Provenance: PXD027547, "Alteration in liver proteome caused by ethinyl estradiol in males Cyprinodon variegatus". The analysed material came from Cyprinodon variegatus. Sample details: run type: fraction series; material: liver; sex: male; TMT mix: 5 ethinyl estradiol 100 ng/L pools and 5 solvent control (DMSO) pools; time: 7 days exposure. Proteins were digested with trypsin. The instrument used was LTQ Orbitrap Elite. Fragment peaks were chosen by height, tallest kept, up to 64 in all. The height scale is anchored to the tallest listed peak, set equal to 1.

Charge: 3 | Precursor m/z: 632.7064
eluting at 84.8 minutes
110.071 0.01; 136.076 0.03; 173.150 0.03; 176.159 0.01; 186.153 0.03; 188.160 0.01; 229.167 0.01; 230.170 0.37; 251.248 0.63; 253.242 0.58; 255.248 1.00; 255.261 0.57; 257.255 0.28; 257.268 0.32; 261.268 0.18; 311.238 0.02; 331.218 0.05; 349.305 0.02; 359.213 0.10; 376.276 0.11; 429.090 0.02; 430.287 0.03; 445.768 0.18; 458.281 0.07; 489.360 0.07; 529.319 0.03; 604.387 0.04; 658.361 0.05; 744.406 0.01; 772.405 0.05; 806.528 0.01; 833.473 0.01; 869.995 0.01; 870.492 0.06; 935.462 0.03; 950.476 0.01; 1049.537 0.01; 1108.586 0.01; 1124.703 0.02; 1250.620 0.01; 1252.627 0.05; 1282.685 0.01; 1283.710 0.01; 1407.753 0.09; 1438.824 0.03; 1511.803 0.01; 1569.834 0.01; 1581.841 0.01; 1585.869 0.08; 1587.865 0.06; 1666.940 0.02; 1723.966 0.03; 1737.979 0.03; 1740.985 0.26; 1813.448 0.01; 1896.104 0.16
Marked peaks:
136.08 → immonium Y
230.17 → cleaved tag
331.22 → a1
359.21 → b1
376.28 → y1
430.29 → a2
458.28 → b2
489.36 → y2
529.32 → b3
604.39 → y3
658.36 → b4
744.41 → a5
772.41 → b5
935.46 → b6
1124.70 → y5
1407.75 → b8
1438.82 → y8
1896.10 → parent
Leading candidate: (+229.16)-EVAENYK(+229.16)DIK(+229.16)
Confidence in the match: good, 90%
Also possible: none in contention
PTMs: a TMT 6/10/11-plex tag on the N-terminus, a TMT 6/10/11-plex tag on K7 and a TMT 6/10/11-plex tag on K10; Formula: C77[13C]12H145N16[15N]3O25; Theoretical neutral mass: 1895.0973 Da; Mass error: +0.1 ppm; Cleavages seen: 9 of 9; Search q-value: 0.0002; From protein: Isocitrate dehydrogenase [NAD] subunit, mitochondrial (IDH3A, A0A3Q2C8Y4); Residues whose order the peaks leave open: none